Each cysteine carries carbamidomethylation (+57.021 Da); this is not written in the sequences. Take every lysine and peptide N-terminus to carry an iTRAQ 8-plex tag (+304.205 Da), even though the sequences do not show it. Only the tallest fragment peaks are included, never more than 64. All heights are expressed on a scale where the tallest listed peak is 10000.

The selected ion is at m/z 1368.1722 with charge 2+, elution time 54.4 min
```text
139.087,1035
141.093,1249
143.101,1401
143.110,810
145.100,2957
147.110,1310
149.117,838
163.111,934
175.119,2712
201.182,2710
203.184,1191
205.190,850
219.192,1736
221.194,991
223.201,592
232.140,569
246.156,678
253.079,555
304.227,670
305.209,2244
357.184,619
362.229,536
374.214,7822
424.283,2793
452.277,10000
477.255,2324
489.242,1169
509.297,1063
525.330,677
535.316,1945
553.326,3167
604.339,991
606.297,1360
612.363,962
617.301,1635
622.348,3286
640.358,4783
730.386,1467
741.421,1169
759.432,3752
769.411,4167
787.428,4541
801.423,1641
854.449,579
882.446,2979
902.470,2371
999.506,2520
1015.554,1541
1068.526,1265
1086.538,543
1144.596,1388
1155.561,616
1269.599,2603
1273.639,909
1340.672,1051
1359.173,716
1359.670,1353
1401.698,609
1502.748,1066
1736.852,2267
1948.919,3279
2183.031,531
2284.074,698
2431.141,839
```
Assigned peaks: b1 452.277, y3 374.214, b3 640.358, b4 787.428, a4 759.432, b3-H2O 622.348, y17 1948.919, b2 553.326, a1 424.283, y1 175.119, b6 999.506, y8 902.470, y15 1736.852, b2-H2O 535.316, y7 801.423, y5 617.301, y9 1015.554, y6 730.386, y10 1144.596, precursor-NH3++ 1359.670, b7-H2O 1068.526, y4 489.242, y13 1502.748, a3 612.363, y11 1273.639, precursor-H2O++ 1359.173, y20 2284.074, y2 246.156, a2 525.330, y3-NH3 357.184, y12 1401.698, b7 1086.538, y19 2183.031
ID: FTSFPDSFTQEEITALQDQAR
Chance of being right: 0.99
Other contenders: none close
Precursor error: -3.5 ppm
Bond coverage: 19 of 20
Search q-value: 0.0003
From protein: DUF885 domain-containing protein (C7M84_006195, A0A423TFI1)
Stretches of unproven order: P5-D6

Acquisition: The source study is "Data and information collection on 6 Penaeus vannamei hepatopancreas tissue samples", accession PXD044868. Sample from Penaeus vannamei. Recorded for this sample: material: hepatopancreas; treatment: white spot syndrome virus infection; time: 12 h post infection. The protease here was trypsin. Recorded on Q Exactive HF.